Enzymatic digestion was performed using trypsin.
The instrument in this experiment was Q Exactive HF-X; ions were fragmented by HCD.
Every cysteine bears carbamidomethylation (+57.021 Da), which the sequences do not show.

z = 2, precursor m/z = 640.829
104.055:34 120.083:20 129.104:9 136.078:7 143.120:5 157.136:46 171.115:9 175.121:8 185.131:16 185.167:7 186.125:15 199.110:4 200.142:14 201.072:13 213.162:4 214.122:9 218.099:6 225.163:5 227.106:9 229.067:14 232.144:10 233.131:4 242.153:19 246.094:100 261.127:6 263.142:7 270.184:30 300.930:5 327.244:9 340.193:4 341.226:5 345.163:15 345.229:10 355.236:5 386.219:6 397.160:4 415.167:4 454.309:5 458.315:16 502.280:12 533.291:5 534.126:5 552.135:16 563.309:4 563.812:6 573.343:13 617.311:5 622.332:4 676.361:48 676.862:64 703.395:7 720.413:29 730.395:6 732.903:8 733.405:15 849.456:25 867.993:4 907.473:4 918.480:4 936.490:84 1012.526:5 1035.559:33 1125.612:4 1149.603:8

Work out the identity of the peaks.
[(175.121, "y1 +R"), (232.144, "y2 +G"), (345.229, "y3 +L"), (458.315, "y4 +I"), (573.343, "y5 +D"), (720.413, "y6 +F"), (849.456, "y7 +E"), (936.490, "y8 +S"), (1035.559, "y9 +V"), (1149.603, "y10 +N"), (246.094, "b2 +MN"), (345.163, "b3 +V"), (918.480, "y8-H2O"), (229.067, "b2-NH3"), (415.167, "b4-NH3"), (218.099, "a2"), (143.120, "int LG-CO"), (171.115, "int LG"), (186.125, "int NV-CO"), (214.122, "int NV"), (104.055, "imm. M"), (120.083, "imm. F")]

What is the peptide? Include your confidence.
MNVSEFDILGR, near certain

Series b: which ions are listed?
b2 and b3.

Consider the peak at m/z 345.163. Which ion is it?
The peak at m/z 345.163 is assigned to b3, which represents the first 3 residues (MNV), charge 1+.